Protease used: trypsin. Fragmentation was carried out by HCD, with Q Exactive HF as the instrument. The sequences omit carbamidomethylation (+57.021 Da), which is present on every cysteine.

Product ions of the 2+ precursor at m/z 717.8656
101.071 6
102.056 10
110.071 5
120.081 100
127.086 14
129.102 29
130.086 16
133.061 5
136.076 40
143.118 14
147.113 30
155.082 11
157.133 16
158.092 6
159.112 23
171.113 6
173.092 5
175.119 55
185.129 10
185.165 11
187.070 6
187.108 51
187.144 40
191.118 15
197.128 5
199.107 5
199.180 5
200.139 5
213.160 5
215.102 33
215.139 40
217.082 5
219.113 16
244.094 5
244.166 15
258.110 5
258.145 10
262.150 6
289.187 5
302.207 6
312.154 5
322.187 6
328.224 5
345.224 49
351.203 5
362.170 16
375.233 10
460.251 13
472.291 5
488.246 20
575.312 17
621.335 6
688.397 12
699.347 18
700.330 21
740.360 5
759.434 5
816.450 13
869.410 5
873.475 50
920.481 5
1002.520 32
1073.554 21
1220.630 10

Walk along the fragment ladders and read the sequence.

For precursor m/z 717.8656 and charge 2+: neutral mass 1433.717 Da.

y-ion ladder, read starting at the C-terminus, from H2O plus a proton (19.018):
y1 175.119: +156.101 = R
y2 262.150: +87.031 = S
y3 375.233: +113.083 = L/I
y5 575.312: +200.079 = a gap that fits A + E (order open)
y6 688.397: +113.085 = L/I
y7 759.434: +71.037 = A
y8 816.450: +57.016 = G
y9 873.475: +57.025 = G
y10 1002.520: +129.045 = E
y11 1073.554: +71.034 = A
y12 1220.630: +147.076 = F
Gap from the last y ion to MH+: 214.09 = a gap that fits D + V (order open)

The b-ion series, read from the N-terminus, with a start of 1.007 (one proton):
b2 215.102: +214.095 = a gap that fits D + V (order open)
b3 362.170: +147.068 = F

Combined: <214.095>FAEGGAL<200.079>LSR. These steps give only the mass of each gap. L is written for L/I.

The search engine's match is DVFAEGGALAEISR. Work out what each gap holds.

214.095: DV, 214.095 by calculation
200.079: AE, 200.080 by calculation
Whole peptide: calculated 1433.715 Da, measured 1433.717.

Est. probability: 99%
Fragment assignments: 120.081: immonium F, 175.119: y1, 187.108: a2, 873.475: y9, 215.102: b2, 1002.520: y10, 1073.554: y11, 575.312: y5, 362.170: b3, 157.133: internal AL-CO, 219.113: internal FA, 191.118: internal FA-CO, 816.450: y8, 688.397: y6, 185.129: internal AL, 102.056: immonium E, 375.233: y3, 1220.630: y12, 262.150: y2, 187.070: internal EG, 158.092: y1-NH3, 244.094: internal EGG, 759.434: y7, 258.110: internal AEG